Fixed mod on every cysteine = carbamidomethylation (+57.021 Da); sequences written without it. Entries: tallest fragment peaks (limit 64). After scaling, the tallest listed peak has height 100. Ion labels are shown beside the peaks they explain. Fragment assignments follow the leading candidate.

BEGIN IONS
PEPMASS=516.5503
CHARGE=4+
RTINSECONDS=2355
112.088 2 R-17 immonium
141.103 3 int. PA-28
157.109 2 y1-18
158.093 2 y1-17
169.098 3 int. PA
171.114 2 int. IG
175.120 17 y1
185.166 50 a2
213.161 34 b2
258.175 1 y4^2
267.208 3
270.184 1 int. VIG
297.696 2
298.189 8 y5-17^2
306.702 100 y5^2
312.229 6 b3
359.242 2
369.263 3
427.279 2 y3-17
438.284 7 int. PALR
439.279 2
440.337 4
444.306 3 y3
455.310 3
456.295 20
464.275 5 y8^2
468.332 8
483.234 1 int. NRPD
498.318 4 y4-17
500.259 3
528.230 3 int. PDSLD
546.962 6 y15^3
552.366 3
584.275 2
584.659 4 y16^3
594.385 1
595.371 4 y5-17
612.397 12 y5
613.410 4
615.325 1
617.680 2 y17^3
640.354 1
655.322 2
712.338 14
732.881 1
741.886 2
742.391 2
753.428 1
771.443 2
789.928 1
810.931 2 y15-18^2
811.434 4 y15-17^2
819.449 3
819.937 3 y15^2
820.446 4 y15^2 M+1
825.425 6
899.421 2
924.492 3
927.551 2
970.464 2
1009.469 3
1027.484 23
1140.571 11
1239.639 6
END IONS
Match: VLVIGATNRPDSLDPALRR, probability 90%
Mods: none | Calculated mass: 2062.1647 Da | Share of listed intensity explained: 67% | Taxon: Homo sapiens | Precursor neutral mass: 2062.172 Da | Stretches of unproven order: V1-L2, G5-D11, S12-D14, L17-R18

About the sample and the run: This sample is of Homo sapiens origin. Protease used: trypsin. Which fragmentation method? HCD.